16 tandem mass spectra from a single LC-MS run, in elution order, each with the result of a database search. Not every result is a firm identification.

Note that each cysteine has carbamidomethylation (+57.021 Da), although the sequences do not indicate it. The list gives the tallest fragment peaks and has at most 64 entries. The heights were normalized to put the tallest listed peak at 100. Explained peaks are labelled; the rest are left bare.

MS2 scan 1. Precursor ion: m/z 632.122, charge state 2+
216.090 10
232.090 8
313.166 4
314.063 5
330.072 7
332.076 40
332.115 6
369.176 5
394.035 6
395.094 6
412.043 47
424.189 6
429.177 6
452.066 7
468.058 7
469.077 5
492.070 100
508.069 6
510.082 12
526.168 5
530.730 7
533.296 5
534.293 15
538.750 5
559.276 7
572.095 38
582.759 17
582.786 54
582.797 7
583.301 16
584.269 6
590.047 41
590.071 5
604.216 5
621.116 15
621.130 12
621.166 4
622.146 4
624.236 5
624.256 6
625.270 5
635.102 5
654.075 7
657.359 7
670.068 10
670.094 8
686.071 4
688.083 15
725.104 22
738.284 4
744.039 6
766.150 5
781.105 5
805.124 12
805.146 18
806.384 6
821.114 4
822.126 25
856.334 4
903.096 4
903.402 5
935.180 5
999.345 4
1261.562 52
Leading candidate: unknown
Neutral mass: 1262.229 Da

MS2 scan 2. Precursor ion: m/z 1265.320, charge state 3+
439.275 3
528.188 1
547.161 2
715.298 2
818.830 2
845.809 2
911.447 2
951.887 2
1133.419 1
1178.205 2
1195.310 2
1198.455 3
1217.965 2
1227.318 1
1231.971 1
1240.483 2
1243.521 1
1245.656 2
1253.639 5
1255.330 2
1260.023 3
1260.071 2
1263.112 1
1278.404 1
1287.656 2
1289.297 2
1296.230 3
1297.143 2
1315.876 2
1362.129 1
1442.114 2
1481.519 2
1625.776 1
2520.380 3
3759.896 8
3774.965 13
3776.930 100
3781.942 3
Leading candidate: unidentified
Neutral mass: 3792.938 Da

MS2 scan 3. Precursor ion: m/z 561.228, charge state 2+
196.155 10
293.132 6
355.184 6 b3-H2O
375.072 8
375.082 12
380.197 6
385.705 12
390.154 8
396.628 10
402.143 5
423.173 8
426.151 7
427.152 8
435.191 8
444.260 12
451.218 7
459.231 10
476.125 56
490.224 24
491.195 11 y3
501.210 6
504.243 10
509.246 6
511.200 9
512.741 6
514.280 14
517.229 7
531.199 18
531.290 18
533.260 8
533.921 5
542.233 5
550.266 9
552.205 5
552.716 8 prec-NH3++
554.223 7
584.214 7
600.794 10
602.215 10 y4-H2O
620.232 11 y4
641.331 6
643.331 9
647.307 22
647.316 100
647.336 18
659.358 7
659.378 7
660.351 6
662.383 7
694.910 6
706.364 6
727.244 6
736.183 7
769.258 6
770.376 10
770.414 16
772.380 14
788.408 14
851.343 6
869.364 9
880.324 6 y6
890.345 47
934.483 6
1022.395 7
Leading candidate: QIMEETY[Phospho]K, probability 25%
Neutral mass: 1120.441 Da

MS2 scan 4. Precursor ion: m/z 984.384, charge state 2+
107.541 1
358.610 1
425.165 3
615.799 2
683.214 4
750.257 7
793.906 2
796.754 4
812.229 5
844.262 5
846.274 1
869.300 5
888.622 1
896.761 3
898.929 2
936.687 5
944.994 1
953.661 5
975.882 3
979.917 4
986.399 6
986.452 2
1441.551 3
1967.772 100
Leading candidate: none found
Neutral mass: 1966.753 Da

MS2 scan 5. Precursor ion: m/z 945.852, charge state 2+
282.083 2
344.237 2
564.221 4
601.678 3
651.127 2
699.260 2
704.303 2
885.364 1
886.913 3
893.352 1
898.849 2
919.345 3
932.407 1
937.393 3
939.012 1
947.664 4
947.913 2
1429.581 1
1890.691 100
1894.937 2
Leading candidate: no confident match
Neutral mass: 1889.689 Da

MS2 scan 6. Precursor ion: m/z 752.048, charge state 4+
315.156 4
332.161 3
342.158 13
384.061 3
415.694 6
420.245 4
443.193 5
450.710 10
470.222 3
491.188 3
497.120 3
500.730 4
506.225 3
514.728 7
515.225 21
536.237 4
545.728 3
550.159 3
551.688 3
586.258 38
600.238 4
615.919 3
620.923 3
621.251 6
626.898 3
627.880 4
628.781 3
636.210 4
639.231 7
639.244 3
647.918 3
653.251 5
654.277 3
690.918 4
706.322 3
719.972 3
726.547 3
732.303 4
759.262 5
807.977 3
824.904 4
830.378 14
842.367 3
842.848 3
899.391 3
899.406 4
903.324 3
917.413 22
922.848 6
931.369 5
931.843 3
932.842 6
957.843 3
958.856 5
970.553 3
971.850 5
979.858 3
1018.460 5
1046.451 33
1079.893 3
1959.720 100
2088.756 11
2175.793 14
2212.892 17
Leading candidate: no confident match
Neutral mass: 3004.163 Da

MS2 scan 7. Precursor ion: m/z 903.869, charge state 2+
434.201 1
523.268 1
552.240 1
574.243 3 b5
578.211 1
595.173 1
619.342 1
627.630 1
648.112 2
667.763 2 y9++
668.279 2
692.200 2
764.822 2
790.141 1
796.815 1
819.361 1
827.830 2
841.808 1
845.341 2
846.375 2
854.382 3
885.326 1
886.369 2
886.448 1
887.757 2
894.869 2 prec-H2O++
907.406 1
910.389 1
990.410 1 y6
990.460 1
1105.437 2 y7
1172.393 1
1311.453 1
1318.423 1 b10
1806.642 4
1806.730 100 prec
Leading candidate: DEDLTQDY[Phospho]EEWKR, probability 75%
Neutral mass: 1805.723 Da

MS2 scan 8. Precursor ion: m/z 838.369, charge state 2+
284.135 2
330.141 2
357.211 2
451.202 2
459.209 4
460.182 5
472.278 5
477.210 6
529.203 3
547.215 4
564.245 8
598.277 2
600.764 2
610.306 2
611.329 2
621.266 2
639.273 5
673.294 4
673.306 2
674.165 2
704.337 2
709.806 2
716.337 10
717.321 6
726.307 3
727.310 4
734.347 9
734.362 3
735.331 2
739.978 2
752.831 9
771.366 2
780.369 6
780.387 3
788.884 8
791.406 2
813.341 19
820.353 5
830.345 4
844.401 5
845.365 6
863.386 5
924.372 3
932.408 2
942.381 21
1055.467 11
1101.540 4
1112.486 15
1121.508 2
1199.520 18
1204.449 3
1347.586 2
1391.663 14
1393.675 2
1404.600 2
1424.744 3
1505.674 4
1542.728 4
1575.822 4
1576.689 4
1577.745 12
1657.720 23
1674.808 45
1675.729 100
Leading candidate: none found
Neutral mass: 1674.723 Da

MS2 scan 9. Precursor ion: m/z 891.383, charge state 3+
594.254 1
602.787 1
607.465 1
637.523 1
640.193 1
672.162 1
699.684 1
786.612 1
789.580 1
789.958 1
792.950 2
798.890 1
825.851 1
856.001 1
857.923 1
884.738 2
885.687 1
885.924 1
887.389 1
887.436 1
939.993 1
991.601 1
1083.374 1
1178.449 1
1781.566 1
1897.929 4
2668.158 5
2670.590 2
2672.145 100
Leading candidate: unassigned
Neutral mass: 2671.127 Da

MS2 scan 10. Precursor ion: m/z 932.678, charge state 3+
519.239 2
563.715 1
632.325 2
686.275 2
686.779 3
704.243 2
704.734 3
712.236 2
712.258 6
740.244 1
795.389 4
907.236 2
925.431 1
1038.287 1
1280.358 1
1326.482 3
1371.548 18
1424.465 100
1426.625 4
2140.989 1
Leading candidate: no peptide assigned
Neutral mass: 2795.012 Da

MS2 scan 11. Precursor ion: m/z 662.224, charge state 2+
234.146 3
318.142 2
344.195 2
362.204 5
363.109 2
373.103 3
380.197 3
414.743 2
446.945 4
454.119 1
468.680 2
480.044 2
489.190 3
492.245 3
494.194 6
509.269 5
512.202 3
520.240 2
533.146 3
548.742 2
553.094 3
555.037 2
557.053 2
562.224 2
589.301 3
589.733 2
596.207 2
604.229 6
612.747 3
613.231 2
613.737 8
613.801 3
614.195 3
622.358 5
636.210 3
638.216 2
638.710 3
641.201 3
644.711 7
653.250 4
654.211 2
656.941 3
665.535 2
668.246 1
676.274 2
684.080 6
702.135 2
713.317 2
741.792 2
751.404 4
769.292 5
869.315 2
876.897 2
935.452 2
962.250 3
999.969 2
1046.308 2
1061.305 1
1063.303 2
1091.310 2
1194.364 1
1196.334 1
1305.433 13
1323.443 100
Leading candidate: unidentified
Neutral mass: 1322.433 Da

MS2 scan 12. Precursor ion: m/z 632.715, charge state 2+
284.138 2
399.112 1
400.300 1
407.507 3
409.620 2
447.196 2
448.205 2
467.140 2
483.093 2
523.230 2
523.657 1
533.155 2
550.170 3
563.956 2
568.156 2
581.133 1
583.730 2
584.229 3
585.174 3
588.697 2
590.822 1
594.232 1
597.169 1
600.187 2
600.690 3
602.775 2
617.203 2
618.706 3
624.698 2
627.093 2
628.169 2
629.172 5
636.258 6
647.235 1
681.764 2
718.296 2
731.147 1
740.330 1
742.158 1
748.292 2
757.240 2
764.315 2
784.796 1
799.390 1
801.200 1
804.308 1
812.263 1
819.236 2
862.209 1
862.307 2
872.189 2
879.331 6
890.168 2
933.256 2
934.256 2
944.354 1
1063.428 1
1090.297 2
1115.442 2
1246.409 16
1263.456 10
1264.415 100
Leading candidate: none found
Neutral mass: 1263.415 Da

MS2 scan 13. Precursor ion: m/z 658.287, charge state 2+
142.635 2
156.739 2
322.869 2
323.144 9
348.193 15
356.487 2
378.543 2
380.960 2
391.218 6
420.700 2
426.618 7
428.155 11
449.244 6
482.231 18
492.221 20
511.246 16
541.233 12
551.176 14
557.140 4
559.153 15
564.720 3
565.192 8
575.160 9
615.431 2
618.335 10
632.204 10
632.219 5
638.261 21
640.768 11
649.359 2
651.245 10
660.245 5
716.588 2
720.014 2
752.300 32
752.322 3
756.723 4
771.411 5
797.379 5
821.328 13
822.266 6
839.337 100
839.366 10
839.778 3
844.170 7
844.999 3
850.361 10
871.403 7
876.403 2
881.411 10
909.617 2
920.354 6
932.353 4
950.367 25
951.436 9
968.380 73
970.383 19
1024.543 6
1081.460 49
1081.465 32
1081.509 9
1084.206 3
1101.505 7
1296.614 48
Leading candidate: no peptide assigned
Neutral mass: 1314.559 Da

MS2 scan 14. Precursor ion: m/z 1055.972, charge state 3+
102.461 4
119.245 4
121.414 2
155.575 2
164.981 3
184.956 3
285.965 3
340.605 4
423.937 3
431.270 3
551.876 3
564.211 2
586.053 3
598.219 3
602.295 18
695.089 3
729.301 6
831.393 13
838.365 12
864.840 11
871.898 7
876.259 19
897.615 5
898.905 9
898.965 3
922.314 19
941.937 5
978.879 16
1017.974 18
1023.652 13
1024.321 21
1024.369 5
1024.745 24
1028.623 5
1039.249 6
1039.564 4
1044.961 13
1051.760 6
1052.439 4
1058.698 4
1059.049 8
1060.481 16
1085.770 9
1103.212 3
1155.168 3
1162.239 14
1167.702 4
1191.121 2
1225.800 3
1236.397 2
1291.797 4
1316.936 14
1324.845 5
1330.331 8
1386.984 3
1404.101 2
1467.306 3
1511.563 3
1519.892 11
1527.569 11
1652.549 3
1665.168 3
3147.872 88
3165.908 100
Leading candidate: no confident match
Neutral mass: 3164.894 Da

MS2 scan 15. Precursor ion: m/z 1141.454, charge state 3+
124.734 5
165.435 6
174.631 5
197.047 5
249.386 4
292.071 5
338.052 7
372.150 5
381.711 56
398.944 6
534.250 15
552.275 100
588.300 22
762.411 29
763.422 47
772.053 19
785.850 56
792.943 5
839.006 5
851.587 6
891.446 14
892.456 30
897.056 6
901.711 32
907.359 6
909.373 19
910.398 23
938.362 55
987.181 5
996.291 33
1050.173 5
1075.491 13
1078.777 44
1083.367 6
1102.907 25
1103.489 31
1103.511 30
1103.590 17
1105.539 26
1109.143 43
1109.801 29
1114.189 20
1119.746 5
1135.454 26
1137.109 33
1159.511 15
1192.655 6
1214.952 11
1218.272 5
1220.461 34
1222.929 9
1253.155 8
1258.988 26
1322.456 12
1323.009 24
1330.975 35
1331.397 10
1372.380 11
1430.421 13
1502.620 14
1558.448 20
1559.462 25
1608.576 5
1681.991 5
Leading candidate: not identified
Neutral mass: 3421.340 Da

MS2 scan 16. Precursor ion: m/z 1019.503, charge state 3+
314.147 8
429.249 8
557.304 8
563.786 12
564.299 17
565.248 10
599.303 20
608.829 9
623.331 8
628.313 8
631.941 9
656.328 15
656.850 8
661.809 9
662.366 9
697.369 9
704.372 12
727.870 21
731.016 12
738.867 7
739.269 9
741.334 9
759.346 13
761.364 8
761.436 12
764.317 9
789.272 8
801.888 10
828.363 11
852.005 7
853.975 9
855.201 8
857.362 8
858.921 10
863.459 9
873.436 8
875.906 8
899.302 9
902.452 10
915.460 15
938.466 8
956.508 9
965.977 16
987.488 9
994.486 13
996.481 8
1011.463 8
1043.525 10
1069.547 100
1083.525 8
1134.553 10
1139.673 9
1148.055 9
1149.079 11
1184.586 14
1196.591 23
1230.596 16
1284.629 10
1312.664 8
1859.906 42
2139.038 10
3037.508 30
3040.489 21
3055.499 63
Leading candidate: unassigned
Neutral mass: 3055.487 Da

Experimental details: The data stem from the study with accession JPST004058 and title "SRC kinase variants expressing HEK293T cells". The sample analysed here came from Homo sapiens. Sample details: strain: HEK293T; material: cell lysate; extract: TiO2 phosphopeptide enrichment. Protein cleavage by trypsin.